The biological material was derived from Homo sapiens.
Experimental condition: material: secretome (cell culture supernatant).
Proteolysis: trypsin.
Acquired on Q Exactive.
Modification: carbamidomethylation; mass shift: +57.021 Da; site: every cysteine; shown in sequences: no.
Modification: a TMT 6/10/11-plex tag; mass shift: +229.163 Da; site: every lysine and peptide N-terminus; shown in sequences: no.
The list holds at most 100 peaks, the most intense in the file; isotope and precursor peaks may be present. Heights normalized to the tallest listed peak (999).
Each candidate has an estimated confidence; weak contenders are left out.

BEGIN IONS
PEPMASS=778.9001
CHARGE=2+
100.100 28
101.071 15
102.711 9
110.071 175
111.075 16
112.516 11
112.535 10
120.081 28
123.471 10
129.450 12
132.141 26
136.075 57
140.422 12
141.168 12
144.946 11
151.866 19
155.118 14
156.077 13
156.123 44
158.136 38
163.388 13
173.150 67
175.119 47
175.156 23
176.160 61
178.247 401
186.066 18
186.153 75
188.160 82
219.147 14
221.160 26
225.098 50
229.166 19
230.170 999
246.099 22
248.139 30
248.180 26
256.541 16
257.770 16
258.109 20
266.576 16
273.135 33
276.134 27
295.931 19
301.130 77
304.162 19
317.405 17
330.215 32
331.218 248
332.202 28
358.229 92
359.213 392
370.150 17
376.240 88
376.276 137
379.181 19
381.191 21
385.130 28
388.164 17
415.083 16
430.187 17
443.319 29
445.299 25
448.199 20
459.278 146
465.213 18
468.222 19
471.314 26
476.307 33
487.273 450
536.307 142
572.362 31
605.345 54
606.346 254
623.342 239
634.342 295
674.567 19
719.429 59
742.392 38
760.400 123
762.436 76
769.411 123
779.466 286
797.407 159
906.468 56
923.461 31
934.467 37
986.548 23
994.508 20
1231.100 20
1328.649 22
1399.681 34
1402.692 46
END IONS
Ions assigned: y1 +K at 376.28; y2 +C at 536.31; y3 +S at 623.34; y4 +H at 760.40; y5 +Y at 923.46; b1 +E at 359.21; b2 +Q at 487.27; b3 +F at 634.34; b4 +Y at 797.41; b5 +H at 934.47; y4-H2O at 742.39; a1 at 331.22; a2 at 459.28; a3 at 606.35; a4 at 769.41; a5 at 906.47; int HS at 225.10; int QF-CO at 248.14; int YH-CO at 273.14; int QF at 276.13; int YH at 301.13; int YHS-H2O at 370.15; int HSC at 385.13; int YHS at 388.16; int FYH at 448.20; imm Q at 101.07; imm H at 110.07; imm F at 120.08; imm Y at 136.08; tag ion at 230.17; imm H+i at 111.08
Putative IDs: {"EQFYHSCK": "99%"}
Chemical formula: C64[13C]8H107N15[15N]2O19S
Calculated monoisotopic mass: 1555.7859 Da
Explained intensity: 65%
Backbone bonds with an ion: 7 of 7
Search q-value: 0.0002
From protein: CDK5 regulatory subunit-associated protein 3 (CDK5RAP3, Q96JB5)
Position in protein: 159-166